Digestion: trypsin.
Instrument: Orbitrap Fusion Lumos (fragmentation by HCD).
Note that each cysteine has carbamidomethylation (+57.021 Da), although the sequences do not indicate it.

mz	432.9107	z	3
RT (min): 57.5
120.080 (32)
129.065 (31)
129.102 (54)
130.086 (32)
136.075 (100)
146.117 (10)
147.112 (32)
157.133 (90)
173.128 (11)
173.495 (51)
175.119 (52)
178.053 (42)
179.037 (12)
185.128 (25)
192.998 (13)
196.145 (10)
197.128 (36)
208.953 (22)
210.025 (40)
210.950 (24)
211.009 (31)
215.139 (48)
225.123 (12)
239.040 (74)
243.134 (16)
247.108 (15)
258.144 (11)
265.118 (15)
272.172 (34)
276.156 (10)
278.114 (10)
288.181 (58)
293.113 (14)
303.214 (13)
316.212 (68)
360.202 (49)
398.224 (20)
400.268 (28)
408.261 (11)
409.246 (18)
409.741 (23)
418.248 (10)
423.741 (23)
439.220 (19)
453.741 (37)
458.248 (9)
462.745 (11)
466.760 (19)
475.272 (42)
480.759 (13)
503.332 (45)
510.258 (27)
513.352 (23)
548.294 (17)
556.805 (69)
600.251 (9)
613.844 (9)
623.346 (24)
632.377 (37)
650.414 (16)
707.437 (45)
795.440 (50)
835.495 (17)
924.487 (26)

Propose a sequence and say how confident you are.
ALYNQGHIKPR, 99%

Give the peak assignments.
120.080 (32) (n/a)
129.065 (31) (n/a)
129.102 (54) (n/a)
130.086 (32) (n/a)
136.075 (100) (Y immonium)
146.117 (10) (n/a)
147.112 (32) (n/a)
157.133 (90) (a2)
173.128 (11) (n/a)
173.495 (51) (n/a)
175.119 (52) (y1)
178.053 (42) (n/a)
179.037 (12) (n/a)
185.128 (25) (b2)
192.998 (13) (n/a)
196.145 (10) (n/a)
197.128 (36) (n/a)
208.953 (22) (n/a)
210.025 (40) (n/a)
210.950 (24) (n/a)
211.009 (31) (n/a)
215.139 (48) (n/a)
225.123 (12) (n/a)
239.040 (74) (n/a)
243.134 (16) (n/a)
247.108 (15) (n/a)
258.144 (11) (n/a)
265.118 (15) (n/a)
272.172 (34) (y2)
276.156 (10) (n/a)
278.114 (10) (n/a)
288.181 (58) (n/a)
293.113 (14) (n/a)
303.214 (13) (n/a)
316.212 (68) (n/a)
360.202 (49) (n/a)
398.224 (20) (n/a)
400.268 (28) (y3)
408.261 (11) (n/a)
409.246 (18) (n/a)
409.741 (23) (y7-NH3(2+))
418.248 (10) (y7(2+))
423.741 (23) (n/a)
439.220 (19) (n/a)
453.741 (37) (n/a)
458.248 (9) (n/a)
462.745 (11) (n/a)
466.760 (19) (y8-NH3(2+))
475.272 (42) (y8(2+))
480.759 (13) (n/a)
503.332 (45) (n/a)
510.258 (27) (n/a)
513.352 (23) (y4)
548.294 (17) (y9-NH3(2+))
556.805 (69) (y9(2+))
600.251 (9) (n/a)
613.844 (9) (n/a)
623.346 (24) (n/a)
632.377 (37) (n/a)
650.414 (16) (y5)
707.437 (45) (y6)
795.440 (50) (n/a)
835.495 (17) (y7)
924.487 (26) (n/a)

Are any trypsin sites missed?
There are none.